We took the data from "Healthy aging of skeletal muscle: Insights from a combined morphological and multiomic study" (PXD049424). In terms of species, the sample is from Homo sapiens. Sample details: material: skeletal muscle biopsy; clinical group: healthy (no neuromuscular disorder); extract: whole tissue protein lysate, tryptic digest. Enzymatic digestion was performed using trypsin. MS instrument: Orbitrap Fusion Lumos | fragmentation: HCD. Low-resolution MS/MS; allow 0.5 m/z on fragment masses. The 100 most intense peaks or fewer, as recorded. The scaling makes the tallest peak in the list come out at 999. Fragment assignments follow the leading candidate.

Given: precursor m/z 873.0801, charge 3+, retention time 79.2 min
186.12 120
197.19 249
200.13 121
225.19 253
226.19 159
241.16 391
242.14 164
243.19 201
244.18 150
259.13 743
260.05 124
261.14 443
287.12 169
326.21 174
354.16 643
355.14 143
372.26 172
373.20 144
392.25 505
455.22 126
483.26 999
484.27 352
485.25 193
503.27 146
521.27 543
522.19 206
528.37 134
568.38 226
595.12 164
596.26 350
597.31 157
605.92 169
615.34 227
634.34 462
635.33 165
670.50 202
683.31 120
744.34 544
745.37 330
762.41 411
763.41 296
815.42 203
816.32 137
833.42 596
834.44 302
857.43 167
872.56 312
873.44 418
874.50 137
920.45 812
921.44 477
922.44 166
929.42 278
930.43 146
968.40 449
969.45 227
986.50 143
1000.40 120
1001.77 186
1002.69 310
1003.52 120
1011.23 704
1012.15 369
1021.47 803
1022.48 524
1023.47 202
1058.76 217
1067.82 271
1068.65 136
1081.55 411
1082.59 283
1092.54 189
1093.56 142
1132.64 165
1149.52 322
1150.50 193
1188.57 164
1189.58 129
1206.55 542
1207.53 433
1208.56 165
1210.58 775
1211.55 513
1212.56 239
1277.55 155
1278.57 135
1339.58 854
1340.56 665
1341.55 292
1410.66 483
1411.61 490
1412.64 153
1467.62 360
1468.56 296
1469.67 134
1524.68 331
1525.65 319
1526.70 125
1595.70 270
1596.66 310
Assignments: no ion series assigned
Candidates, best first: none found
Precursor neutral mass: 2616.218 Da